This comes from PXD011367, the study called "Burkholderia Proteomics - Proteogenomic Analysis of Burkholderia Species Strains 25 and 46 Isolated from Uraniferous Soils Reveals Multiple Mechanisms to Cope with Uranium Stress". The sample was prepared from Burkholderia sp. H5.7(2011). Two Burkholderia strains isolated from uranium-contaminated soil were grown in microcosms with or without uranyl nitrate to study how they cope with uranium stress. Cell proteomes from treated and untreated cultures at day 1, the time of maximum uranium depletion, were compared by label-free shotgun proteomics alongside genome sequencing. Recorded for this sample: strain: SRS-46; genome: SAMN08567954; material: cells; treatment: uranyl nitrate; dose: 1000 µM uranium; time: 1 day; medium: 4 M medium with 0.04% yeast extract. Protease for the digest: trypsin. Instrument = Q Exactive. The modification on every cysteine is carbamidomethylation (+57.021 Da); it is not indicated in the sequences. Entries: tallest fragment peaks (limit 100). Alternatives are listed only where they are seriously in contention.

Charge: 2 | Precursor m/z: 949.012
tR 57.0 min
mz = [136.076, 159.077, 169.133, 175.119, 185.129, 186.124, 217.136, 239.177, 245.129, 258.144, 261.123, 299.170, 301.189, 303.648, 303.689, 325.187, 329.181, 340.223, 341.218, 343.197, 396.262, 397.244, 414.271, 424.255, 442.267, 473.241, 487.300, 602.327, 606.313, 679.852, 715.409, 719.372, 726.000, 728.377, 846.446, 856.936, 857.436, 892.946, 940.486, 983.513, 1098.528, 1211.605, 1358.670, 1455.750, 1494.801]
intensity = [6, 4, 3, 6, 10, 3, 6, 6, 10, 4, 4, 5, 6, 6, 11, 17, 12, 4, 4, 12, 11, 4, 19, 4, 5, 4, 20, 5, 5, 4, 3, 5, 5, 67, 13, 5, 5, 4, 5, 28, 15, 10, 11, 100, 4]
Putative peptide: LATGVPFLDHMLDQIAR
Match probability: 99%
Other contenders: none in contention
Elemental formula: C85H137N23O24S
Calculated monoisotopic mass: 1895.9928 Da
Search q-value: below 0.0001
Order taken from the database: L1-A2, T3-G4, Q14-A16
Ions assigned:
159.077 internal TG
175.119 y1
185.129 b2
217.136 internal PF-CO
245.129 internal PF
258.144 internal TGV
325.187 b4-H2O
329.181 internal ATGV
343.197 b4
414.271 a5
424.255 b5-H2O
442.267 b5
473.241 internal PFLD
487.300 y4
602.327 y5
606.313 y10(2+)
679.852 y11(2+)
715.409 y6
719.372 y12-H2O(2+)
728.377 y12(2+)
846.446 y7
856.936 y15(2+)
857.436 y15(2+) isotope
940.486 precursor-NH3(2+)
983.513 y8
1098.528 y9
1211.605 y10
1358.670 y11
1455.750 y12